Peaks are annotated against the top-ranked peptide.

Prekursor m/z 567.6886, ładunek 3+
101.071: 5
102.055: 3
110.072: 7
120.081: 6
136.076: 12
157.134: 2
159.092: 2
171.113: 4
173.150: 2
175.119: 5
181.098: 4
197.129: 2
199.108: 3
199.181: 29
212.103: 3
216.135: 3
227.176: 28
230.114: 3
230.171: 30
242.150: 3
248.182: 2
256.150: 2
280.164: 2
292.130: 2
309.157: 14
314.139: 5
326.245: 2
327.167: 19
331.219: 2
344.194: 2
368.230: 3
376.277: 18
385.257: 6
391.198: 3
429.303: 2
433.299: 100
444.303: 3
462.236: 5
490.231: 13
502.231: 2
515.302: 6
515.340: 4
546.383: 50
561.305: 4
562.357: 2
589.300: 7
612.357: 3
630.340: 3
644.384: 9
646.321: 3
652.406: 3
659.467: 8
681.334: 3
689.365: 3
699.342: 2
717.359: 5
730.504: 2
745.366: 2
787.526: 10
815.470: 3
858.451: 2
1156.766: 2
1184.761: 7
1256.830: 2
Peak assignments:
101.071	immonium Q
136.076	immonium Y
171.113	int IG
181.098	int PT-H2O
197.129	int VP
199.108	int PT
199.181	a2
212.103	int TQ-H2O
227.176	b2
230.114	int TQ
230.171	whole tag
242.150	int GAI
292.130	int QY
309.157	int PTQ-H2O
326.245	b3
327.167	int PTQ
376.277	y1
391.198	int QYV
433.299	y2
490.231	int PTQY
546.383	y3
589.300	int PTQYV
646.321	int PTQYVG
652.406	b6
659.467	y4
730.504	y5
787.526	y6
815.470	b7
Candidate: LLVPTQYVGAIIGK[TMT6plex]
Match confidence: confident
Chemical formula: C78[13C]4H138N17[15N]O20
Mass error: +0.0 ppm
Intensity explained: 76%
Bond coverage: 10 of 13
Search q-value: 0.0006
Protein match: Insulin-like growth factor 2 mRNA-binding protein 1 (IGF2BP1, Q9NZI8)

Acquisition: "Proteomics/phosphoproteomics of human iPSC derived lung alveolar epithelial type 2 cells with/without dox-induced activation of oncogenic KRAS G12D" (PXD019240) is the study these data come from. The analysed material came from Homo sapiens. Recorded for this sample: strain: iPSC line with NKX2-1 GFP and SFTPC tdTomato reporters; material: iPSC-derived alveolar epithelial type 2 cells; genotype: doxycycline-inducible KRAS G12D in AAVS1; extract: whole proteome; tmt mix: doxycycline vs vehicle. Enzyme: trypsin. Mass spectrometer: Q Exactive HF-X. Fragment m/z values are singly charged equivalents where a charge could be assigned, and as recorded otherwise.